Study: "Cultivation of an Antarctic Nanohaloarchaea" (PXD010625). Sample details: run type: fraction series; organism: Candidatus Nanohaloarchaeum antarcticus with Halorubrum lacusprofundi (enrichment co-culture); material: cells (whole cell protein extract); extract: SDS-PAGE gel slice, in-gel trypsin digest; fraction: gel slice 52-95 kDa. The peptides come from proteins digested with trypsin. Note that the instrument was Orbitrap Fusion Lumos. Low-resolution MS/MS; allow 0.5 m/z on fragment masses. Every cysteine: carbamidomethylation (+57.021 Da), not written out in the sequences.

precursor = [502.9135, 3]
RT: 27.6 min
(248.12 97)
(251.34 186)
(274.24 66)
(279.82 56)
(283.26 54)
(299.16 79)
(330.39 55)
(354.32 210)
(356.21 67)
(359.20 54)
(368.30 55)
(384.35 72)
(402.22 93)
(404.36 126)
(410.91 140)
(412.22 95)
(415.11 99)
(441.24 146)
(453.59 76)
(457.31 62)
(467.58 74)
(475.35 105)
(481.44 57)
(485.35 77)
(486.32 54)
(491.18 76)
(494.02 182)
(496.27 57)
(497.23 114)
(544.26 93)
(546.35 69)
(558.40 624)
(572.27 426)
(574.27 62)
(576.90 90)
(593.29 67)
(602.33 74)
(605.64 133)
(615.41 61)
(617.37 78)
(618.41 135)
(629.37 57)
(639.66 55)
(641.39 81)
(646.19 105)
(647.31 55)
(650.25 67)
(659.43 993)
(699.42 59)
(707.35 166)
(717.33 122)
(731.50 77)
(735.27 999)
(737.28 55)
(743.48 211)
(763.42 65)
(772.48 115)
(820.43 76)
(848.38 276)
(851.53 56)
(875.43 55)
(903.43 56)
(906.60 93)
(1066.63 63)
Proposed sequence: DTSHMYITGPGVTK
Assignment confidence: 0.99
Modified residues: none | Elemental formula: C65H103N17O22S | Monoisotopic mass: 1505.7184 Da | Error: +0.2 ppm | Share of listed intensity explained: 60% | Cleavages seen: 10 of 13 | Neutral mass: 1505.719 Da | Stretches of unproven order: D1-T2, G11-V12, T13-K14
Marked peaks:
248.12,y2
251.34,y5 2+
279.82,y6 2+
368.30,b6 2+
402.22,y11 3+
404.36,y4
441.24,b4
475.35,b8 2+
497.23,parent-H2O 3+
544.26,a5
558.40,y6
572.27,b5
602.33,y11 2+
641.39,y7-H2O
646.19,y12 2+
659.43,y7
707.35,a6
717.33,b6-H2O
735.27,b6
772.48,y8
848.38,b7
1066.63,y10